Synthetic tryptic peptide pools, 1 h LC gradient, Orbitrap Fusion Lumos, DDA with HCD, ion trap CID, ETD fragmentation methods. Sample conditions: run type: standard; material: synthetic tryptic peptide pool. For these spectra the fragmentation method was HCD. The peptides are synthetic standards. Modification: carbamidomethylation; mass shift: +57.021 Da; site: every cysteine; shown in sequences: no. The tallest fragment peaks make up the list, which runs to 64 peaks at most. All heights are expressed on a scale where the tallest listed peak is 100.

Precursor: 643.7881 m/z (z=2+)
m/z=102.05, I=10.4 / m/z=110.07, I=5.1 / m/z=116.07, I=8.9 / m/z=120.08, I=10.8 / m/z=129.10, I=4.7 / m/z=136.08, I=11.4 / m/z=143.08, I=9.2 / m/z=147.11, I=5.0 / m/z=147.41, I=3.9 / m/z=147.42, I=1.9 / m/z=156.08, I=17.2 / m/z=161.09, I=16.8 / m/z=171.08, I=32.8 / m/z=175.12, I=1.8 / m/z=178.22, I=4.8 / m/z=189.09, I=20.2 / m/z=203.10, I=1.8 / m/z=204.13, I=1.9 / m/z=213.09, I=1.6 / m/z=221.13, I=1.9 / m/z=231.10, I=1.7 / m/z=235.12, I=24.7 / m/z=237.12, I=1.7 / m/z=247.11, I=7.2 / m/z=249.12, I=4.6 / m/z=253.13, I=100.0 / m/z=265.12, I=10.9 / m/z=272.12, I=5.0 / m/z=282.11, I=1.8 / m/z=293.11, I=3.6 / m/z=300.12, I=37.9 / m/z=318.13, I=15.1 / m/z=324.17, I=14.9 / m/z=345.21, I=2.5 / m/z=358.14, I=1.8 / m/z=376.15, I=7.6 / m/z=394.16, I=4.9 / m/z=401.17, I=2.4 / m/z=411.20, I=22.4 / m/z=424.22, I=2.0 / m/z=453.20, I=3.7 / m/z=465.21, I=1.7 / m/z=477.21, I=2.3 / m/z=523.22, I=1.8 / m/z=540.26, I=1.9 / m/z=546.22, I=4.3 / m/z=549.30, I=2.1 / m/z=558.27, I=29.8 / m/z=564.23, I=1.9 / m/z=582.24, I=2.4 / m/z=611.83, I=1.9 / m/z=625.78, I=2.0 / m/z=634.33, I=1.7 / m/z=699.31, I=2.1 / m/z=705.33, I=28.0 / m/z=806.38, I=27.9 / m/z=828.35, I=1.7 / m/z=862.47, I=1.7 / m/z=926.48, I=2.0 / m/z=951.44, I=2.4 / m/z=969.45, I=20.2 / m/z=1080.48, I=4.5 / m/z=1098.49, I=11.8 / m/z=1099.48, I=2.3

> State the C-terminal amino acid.
Histidine (H)

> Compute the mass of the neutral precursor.
1285.562 Da [(m/z − 1.00728) × 2].

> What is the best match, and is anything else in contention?
STEYTFFSAPH [firm]

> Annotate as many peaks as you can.
253.13: y2 | 300.12: b3-18 | 171.08: b2-18 | 558.27: y5 | 705.33: y6 | 806.38: y7 | 235.12: y2-18 | 411.20: y4 | 189.09: b2 | 969.45: y8 | 156.08: y1 | 161.09: a2 | 318.13: b3 | 324.17: y3 | 1098.49: y9 | 136.08: imm(Y) | 265.12: internal YT | 120.08: imm(F) | 102.05: imm(E) | 376.15: internal TEY-18 | 247.11: internal YT-18 | 110.07: imm(H) | 394.16: internal TEY | 249.12: internal TF | 1080.48: y9-18 | 293.11: internal EY | 582.24: b5 | 951.44: y8-18 | 1099.48: y9 13C | 221.13: internal TF-28 | 540.26: y5-18 | 564.23: b5-18 | 203.10: internal TE-28 | 231.10: internal TE | 237.12: internal YT-28 | 213.09: internal TE-18